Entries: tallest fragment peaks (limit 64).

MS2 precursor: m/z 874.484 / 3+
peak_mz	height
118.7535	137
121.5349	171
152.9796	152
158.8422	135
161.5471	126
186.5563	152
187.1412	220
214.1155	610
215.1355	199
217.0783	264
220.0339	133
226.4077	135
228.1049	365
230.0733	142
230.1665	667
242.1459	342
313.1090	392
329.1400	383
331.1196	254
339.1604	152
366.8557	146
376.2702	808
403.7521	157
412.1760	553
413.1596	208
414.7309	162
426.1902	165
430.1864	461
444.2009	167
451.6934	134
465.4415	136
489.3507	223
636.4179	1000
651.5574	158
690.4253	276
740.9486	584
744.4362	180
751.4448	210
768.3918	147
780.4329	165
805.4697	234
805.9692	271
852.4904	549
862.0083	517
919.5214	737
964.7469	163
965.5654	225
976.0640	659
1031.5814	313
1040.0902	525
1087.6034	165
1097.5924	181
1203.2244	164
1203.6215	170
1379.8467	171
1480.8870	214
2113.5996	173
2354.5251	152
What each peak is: y1 +K[+229.1629] = 376.27, y2 +I = 489.35, y3 +F = 636.42, y4 +D = 751.44, y5 +T = 852.49, y6 +I = 965.57, y8 +GK[+229.1629] = 1379.85, y8^2+ = 690.43, y9 +T = 1480.89, y9^2+ = 740.95, y10^2+ +E = 805.47, y11^2+ +L = 862.01, y12^2+ +D = 919.52, y13^2+ +I = 976.06, y14^2+ +Q = 1040.09, b2 +VN = 214.12, b3 +D = 329.14, b4 +T = 430.19, y14-17^2+ = 1031.58, b4-18 = 412.18, b4-17 = 413.16, internal TI-28 = 187.14, internal TI = 215.14, internal DT = 217.08, internal ND = 230.07, internal IQ = 242.15, internal NDT-18 = 313.11, internal NDT = 331.12, internal NDTI = 444.20, whole tag = 230.17, y10^2+ isotope = 805.97
Proposed peptide: VNDTIQIDLETGK[+229.1629]ITDFIK[+229.1629]
ID confidence: 99%
Molecular formula: C112[13C]8H199N25[15N]2O37 | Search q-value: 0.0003 | Protein: Small ribosomal subunit protein eS4 (Rps4x, P62702) | Location: 156-174 | Residues the ladder does not order: V1-N2, G12-K13

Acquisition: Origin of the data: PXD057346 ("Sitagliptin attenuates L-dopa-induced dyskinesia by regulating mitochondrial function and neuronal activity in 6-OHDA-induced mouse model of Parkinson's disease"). Taxonomy: Mus musculus. The sample: run type: fraction series; material: striatum; mixed conditions: vehicle + L-dopa and sitagliptin + L-dopa; fraction: fraction 01. Peptides were produced with trypsin as the protease. Run on Orbitrap Exploris 240, fragmented with HCD.